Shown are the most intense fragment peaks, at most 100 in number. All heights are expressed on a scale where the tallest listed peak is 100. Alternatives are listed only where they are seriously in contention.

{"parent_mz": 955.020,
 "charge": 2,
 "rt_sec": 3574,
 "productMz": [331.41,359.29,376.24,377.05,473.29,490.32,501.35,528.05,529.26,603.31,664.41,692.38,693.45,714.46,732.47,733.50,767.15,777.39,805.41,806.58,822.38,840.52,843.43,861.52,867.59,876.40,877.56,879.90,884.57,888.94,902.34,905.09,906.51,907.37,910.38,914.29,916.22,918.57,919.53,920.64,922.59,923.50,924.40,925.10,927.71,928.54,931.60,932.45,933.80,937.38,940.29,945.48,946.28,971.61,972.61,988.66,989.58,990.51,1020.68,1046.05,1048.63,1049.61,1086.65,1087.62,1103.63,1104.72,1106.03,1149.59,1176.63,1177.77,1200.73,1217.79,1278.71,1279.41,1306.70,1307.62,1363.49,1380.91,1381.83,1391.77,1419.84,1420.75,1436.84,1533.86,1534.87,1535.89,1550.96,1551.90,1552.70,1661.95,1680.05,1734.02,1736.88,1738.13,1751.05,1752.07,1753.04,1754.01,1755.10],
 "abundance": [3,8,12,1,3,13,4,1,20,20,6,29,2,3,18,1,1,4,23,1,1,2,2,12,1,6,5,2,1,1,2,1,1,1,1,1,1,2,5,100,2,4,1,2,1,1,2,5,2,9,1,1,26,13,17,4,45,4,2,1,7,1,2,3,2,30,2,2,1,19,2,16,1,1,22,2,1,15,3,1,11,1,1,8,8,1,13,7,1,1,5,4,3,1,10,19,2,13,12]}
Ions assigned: 376.24: y1 +K[+229.1629], 490.32: y2 +N, 603.31: y3 +L, 732.47: y4 +E, 861.52: y5 +E, 989.58: y6 +Q, 1104.72: y7 +D, 1217.79: y8 +I, 1380.91: y9 +Y, 1550.96: y10 +K[+42.0106], 529.26: b2 +[+229.1629]-EK[+42.0106], 692.38: b3 +Y, 805.41: b4 +I, 920.64: b5 +D, 1048.63: b6 +Q, 1177.77: b7 +E, 1306.70: b8 +E, 1419.84: b9 +L, 1533.86: b10 +N, 473.29: y2-NH3, 714.46: y4-H2O, 971.61: y6-H2O, 972.61: y6-NH3, 1087.62: y7-NH3, 331.41: a1, 501.35: a2, 664.41: a3, 777.39: a4, 1149.59: a7, 946.28: p-H2O 2+, 377.05: y1 isotope, 693.45: b3 isotope, 733.50: y4 isotope, 806.58: b4 isotope, 990.51: y6 isotope, 1049.61: b6 isotope, 1307.62: b8 isotope, 1381.83: y9 isotope, 1420.75: b9 isotope, 1534.87: b10 isotope, 1551.90: y10 isotope
Assignment: [+229.1629]-EK[+42.0106]YIDQEELNK[+229.1629]
ID confidence: 0.99
Modifications: a TMT 6/10/11-plex tag on the N-terminus, acetylation on K2 and a TMT 6/10/11-plex tag on K11
Matched intensity: 76%
Cleavages seen: 10 of 10
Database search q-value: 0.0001
Precursor neutral mass: 1908.025 Da
Residues the ladder does not order: none

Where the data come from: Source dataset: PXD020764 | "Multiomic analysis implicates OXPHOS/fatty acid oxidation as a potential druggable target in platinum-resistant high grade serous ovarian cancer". The sample under study is from Homo sapiens. Experimental condition: material: cells; health: high grade serous ovarian cancer; extract: acetyl-lysine peptide enrichment (acetylome); multiplexed conditions: cell line pairs (platinum-sensitive and resistant), carboplatin 8 h, 24 h or vehicle, plus bridge channel. Digest: trypsin. The measurements used Orbitrap Fusion as the mass spectrometer and CID for fragmentation. Fragment tolerance: 0.5 m/z.